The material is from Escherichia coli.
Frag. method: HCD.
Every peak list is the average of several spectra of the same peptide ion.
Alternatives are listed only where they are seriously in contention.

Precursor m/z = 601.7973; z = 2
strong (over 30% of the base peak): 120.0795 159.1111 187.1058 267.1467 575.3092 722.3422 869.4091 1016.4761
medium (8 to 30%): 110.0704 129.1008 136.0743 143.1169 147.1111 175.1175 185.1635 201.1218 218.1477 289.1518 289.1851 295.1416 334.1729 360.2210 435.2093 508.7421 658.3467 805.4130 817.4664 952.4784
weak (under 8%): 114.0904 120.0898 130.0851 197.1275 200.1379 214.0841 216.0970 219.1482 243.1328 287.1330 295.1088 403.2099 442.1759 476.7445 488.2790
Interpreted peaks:
147.1111,y(1) +K
218.1477,y(2) +A
289.1851,y(3) +A
360.2210,y(4) +A
488.2790,y(5) +Q
575.3092,y(6) +S
722.3422,y(7) +M(+15.99)
869.4091,y(8) +F
435.2093,y(8)++
1016.4761,y(9) +F
508.7421,y(9)++
187.1058,b(2) +SV
334.1729,b(3) +F
129.1008,y(1)-H2O
130.0851,y(1)-NH3
200.1379,y(2)-H2O
201.1218,y(2)-NH3
658.3467,y(7)-CH4SO
805.4130,y(8)-CH4SO
403.2099,y(8)-CH4SO++
952.4784,y(9)-CH4SO
476.7445,y(9)-CH4SO++
159.1111,a(2)
216.0970,int. SQ
267.1467,int. FF-CO
287.1330,int. SQA
295.1088,int. FM(+15.99)
295.1416,int. FF
442.1759,int. FFM(+15.99)
120.0795,imm F
219.1482,y(2) isotope
Rank 1: SVFFM(+15.99)SQAAAK 0.99
Cleavages seen: 9 of 10 | Stretches of unproven order: S1-V2